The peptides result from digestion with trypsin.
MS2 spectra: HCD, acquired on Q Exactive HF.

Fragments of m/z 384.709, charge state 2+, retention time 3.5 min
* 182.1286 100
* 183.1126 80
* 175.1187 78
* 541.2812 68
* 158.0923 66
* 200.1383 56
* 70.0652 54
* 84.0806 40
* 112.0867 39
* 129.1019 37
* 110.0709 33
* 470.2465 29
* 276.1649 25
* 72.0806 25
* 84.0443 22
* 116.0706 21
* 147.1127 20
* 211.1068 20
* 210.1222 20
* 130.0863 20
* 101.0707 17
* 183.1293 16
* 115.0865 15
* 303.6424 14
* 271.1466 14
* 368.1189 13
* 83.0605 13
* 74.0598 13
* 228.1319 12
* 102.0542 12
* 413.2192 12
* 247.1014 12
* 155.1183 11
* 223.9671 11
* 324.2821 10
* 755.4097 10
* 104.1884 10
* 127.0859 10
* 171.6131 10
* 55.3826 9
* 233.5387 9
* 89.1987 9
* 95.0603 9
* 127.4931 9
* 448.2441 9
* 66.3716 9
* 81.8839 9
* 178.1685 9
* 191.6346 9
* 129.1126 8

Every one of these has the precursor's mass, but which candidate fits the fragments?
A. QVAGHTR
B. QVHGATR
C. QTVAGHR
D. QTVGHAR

QVAGHTR, listed as A.

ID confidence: 98%
Identified fragments: 175.12 = y1, 276.16 = y2, 413.22 = y3, 470.25 = y4, 541.28 = y5, 271.15 = y5++, 228.13 = b2, 158.09 = y1-NH3, 210.12 = b2-H2O, 211.11 = b2-NH3, 101.07 = a1, 200.14 = a2, 72.08 = immonium V, 74.06 = immonium T, 84.04 = immonium Q-NH3, 110.07 = immonium H, 112.09 = immonium R-NH3, 129.11 = immonium R